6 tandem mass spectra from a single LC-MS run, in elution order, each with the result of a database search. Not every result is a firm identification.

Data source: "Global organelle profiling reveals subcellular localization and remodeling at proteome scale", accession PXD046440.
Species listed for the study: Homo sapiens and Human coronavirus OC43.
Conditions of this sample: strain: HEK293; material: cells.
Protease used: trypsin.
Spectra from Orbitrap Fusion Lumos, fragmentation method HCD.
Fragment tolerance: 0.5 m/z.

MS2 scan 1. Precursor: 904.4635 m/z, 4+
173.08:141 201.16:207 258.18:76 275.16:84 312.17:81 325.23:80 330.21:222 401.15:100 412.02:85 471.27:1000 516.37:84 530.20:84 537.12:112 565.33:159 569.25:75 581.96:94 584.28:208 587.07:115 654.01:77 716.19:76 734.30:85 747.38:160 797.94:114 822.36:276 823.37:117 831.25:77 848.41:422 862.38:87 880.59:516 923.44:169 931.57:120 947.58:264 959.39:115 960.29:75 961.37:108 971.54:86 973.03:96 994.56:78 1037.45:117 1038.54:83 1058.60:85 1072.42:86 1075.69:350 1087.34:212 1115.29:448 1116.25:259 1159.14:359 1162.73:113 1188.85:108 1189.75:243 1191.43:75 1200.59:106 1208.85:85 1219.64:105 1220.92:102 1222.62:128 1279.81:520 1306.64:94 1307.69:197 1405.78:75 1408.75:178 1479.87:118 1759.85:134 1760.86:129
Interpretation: AHSS(+79.97)PASLQLGAVSPGTLTPTGVVSGPAATPTAQHLR
Match confidence: 60%
Next best: AHS(+79.97)SPASLQLGAVSPGTLTPTGVVSGPAATPTAQHLR (20%); AHSSPAS(+79.97)LQLGAVSPGTLTPTGVVSGPAATPTAQHLR (10%)
Ion assignments (first sequence):
471.27: b9-H2O++
516.37: b11-H3PO4++
537.12: b10++
565.33: b11++
581.96: y11++
654.01: y13++
822.36: y7
823.37: y7 13C
831.25: b8
848.41: y27+++
923.44: y8
959.39: b9
960.29: b9 13C
994.56: y9
1072.42: b10
1115.29: y23++
1162.73: y11
1189.75: b25-H2O++
1200.59: b12
1219.64: y12
1306.64: y13
1405.78: y14
1759.85: y18
1760.86: y18 13C

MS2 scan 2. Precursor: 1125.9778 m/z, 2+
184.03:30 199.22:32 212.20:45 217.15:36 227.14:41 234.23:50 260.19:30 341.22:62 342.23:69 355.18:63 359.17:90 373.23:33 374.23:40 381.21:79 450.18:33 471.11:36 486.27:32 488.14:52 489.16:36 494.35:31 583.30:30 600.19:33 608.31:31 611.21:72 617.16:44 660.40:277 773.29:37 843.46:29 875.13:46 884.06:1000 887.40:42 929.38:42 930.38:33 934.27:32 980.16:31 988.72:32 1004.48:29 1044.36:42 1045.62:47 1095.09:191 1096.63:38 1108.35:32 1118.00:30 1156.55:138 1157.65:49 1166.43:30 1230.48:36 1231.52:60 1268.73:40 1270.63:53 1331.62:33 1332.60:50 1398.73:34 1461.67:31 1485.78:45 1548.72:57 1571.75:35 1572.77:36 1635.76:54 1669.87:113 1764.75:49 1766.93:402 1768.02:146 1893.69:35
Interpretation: NPFEESSETWDSSM(+15.99)NLFSK
Match confidence: 90%
Ion assignments:
184.03: a2
212.20: b2
217.15: y2-NH3
234.23: y2
341.22: b3-H2O
342.23: b3-NH3
359.17: b3
381.21: y3
471.11: b4-NH3
488.14: b4
494.35: y4
600.19: b5-NH3
608.31: y5
617.16: b5
773.29: b7-H2O
929.38: y8
1004.48: b9-NH3
1044.36: y9
1230.48: y10
1331.62: y11

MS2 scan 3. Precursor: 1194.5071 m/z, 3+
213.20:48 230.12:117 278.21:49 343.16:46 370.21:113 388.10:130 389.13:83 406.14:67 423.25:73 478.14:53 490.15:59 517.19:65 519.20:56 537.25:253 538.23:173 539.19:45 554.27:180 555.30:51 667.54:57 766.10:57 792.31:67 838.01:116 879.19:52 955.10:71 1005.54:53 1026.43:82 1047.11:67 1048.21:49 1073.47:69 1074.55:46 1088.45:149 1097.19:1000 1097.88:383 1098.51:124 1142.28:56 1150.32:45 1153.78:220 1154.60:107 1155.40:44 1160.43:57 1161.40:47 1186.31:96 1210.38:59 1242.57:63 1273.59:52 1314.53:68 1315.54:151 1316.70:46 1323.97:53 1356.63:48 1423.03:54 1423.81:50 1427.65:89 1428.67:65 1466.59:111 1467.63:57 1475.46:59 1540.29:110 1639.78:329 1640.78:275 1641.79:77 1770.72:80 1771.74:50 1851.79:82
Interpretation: NDGTFSDTS(+79.97)SAIIPSTHMPDANSEFSSGEIQMK
Match confidence: 40%
Next best: NDGTFSDTSS(+79.97)AIIPSTHMPDANSEFSSGEIQMK (35%); NDGTFS(+79.97)DTSSAIIPSTHMPDANSEFSSGEIQMK (10%); NDGTFSDT(+79.97)SSAIIPSTHMPDANSEFSSGEIQMK (10%)
Ion assignments (first sequence):
230.12: b2
278.21: y2
370.21: b4-H2O
388.10: b4
406.14: y3
517.19: b5-H2O
519.20: y4
792.31: y7
838.01: b16++
1026.43: y9
1088.45: y20-NH3++ or y20-H2O++
1097.19: y20++
1153.78: y21++
1242.57: y11
1356.63: y12
1423.03: y26++
1427.65: y13
1428.67: y13 13C
1639.78: y15
1640.78: y15 13C
1770.72: y16
1771.74: y16 13C

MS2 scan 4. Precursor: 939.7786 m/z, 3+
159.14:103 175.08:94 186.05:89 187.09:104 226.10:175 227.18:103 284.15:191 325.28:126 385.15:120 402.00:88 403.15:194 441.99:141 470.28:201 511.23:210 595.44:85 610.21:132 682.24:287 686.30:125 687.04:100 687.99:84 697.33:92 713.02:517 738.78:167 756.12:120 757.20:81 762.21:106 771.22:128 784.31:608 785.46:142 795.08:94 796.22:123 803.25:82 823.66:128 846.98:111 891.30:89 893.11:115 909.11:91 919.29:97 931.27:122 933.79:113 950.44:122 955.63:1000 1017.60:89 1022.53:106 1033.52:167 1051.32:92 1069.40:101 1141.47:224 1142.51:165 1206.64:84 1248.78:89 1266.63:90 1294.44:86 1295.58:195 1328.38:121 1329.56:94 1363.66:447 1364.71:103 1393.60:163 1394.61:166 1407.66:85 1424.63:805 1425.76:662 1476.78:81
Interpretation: RS(+79.97)M(+15.99)SLIPTSPQVPGEWPSPEELGAR
Match confidence: 60%
Next best: RSM(+15.99)S(+79.97)LIPTSPQVPGEWPSPEELGAR (25%)
Ion assignments (first sequence):
159.14: imm. W
175.08: y1
187.09: b3-H3PO4++
226.10: b2-H3PO4
686.30: b6-H3PO4
697.33: b12++ or b13-H3PO4++
713.02: y13++
762.21: y14++
771.22: y7
784.31: b6
785.46: b6 13C
933.79: precursor-H2O+++
955.63: y9
1017.60: y19++
1051.32: b9-H2O
1069.40: b9
1141.47: y10
1142.51: y10 13C
1294.44: b11
1393.60: b12
1394.61: b12 13C
1407.66: y13-NH3
1424.63: y13
1425.76: y13 13C

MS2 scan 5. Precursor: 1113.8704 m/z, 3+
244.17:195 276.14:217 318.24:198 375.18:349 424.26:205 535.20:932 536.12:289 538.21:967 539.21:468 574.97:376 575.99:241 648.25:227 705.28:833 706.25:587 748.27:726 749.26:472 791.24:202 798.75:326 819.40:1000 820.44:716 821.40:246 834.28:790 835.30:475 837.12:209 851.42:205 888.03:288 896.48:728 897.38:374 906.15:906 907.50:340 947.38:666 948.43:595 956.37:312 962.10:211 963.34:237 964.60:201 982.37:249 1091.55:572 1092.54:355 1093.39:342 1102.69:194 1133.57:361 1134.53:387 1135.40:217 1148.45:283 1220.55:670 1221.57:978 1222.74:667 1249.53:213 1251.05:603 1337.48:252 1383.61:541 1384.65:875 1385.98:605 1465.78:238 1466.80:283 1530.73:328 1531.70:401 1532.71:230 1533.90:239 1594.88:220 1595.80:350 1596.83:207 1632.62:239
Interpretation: (+57.02)-RPLNPLASGQGTSEENTFYSWLEGLC(+57.02)VEK
Match confidence: 60%
Ion assignments:
276.14: y2
318.24: b5++
375.18: y3
424.26: b3
535.20: y4
536.12: y4 13C
538.21: b4
539.21: b4 13C
574.97: b11++
648.25: y5
705.28: y6
748.27: b6
819.40: b7
834.28: y7
835.30: y7 13C
896.48: b17-H2O++
947.38: y8
963.34: b9
1091.55: b10
1092.54: b10 13C
1133.57: y9
1148.45: b11
1220.55: y10
1249.53: b12
1337.48: b24-H2O++
1383.61: y11
1465.78: b14
1530.73: y12

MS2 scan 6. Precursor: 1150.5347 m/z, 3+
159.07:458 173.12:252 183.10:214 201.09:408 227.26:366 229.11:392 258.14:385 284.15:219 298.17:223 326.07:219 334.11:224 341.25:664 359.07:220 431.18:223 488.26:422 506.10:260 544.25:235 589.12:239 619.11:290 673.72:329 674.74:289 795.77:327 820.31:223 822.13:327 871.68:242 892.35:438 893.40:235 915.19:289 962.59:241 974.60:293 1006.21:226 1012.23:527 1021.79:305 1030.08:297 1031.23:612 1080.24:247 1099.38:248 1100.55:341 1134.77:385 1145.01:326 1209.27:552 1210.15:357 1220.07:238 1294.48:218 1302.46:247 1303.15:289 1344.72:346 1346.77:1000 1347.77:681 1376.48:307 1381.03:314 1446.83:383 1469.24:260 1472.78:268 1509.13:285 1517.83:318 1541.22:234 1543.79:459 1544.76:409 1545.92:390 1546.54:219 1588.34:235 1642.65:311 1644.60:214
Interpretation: SAVTGPGEFWMQVDDSVVAQNMHETILEAMR as its M+1 isotope
Match confidence: 60%
Next best: SAVTGPGEFWMQ(+0.98)VDDSVVAQNMHETILEAMR (20%)
Ion assignments (first sequence):
258.14: b3
341.25: b4-H2O
359.07: b4
506.10: y4
619.11: y5
822.13: y14++
871.68: y15++
915.19: y16++
962.59: y8
1012.23: y26+++
1030.08: y18++
1031.23: y27+++
1099.38: y9
1209.27: y21++
1302.46: y22++
1344.72: y11
1472.78: y12
1543.79: y13
1544.76: y13 13C
1642.65: y14